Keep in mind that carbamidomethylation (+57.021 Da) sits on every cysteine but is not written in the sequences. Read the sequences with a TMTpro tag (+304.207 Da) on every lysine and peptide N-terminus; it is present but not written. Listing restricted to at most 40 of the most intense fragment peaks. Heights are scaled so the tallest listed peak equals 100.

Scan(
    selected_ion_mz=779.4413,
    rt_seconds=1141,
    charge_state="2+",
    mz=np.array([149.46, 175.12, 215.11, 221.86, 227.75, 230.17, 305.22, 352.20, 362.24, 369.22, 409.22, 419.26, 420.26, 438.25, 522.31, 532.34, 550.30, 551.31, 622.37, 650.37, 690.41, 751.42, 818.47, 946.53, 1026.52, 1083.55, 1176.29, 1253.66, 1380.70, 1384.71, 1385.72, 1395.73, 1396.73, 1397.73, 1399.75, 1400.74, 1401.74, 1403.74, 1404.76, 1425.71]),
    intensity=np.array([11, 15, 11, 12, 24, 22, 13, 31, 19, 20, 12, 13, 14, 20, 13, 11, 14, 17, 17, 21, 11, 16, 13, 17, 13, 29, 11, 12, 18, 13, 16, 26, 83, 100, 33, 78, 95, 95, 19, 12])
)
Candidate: GLGTGQGAVSGPPR - confident
Elemental formula: C60[13C]7H113N19[15N]2O21
Calculated mass: 1556.8595 Da
Precursor error: +5.5 ppm
Source protein: Menin (MEN1, O00255)
Organism: Homo sapiens
Precursor neutral mass: 1556.868 Da
Peak labels:
175.12  y(1)
305.22  intact tag
352.20  y(3)-NH3
362.24  b(1)
369.22  y(3)
409.22  y(4)-NH3
532.34  b(3)
690.41  b(5)
818.47  b(6)
946.53  b(8)
1026.52  y(11)
1083.55  y(12)

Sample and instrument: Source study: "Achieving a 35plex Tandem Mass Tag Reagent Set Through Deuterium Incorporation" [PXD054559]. The analysed material came from Homo sapiens. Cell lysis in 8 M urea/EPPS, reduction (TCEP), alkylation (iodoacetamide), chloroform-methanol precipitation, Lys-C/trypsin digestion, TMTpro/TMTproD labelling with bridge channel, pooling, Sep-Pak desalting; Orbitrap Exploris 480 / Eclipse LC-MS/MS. Conditions of this sample: material: cells. Proteins were subjected to digestion with trypsin. Fragmentation used: HCD.